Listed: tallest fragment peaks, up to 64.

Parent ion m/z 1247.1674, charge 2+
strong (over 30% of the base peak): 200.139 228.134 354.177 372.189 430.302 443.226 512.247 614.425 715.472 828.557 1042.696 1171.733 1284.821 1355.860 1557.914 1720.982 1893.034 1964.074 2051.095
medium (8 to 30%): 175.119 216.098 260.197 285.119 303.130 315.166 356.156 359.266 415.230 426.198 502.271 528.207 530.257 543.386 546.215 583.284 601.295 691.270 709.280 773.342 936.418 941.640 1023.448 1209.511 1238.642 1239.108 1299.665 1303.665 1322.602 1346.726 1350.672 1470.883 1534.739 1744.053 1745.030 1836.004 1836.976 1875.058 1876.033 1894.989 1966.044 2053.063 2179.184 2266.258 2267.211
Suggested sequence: [Carbamidomethyl]-AVSGASAGDYSDAIETLLTAIAVIK (confidence 75%) or anything else (confidence 25%)
Annotation: 200.139 -> a2+, 216.098 -> internal-SGA, 228.134 -> b2+, 260.197 -> y2+, 303.130 -> internal-SGAS, 315.166 -> b3+, 354.177 -> b4-H2O+, 359.266 -> y3+, 372.189 -> b4+, 415.230 -> a5+, 430.302 -> y4+, 443.226 -> b5+, 512.247 -> b6-H2O+, 530.257 -> b6+, 543.386 -> y5+, 583.284 -> b7-H2O+, 601.295 -> b7+, 614.425 -> y6+, 715.472 -> y7+, 773.342 -> b9+, 828.557 -> y8+, 936.418 -> b10+, 941.640 -> y9+, 1023.448 -> b11+, 1042.696 -> y10+, 1171.733 -> y11+, 1209.511 -> b13+, 1238.642 -> p-NH3++, 1284.821 -> y12+, 1322.602 -> b14+, 1355.860 -> y13+, 1470.883 -> y14+, 1557.914 -> y15+, 1720.982 -> y16+, 1836.004 -> y17+, 1893.034 -> y18+, 1964.074 -> y19+, 2051.095 -> y20+, 2179.184 -> y22+

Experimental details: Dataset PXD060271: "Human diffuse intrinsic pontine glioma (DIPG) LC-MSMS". Organism: Homo sapiens. Proteins were digested with trypsin. Acquired on Q Exactive HF with HCD.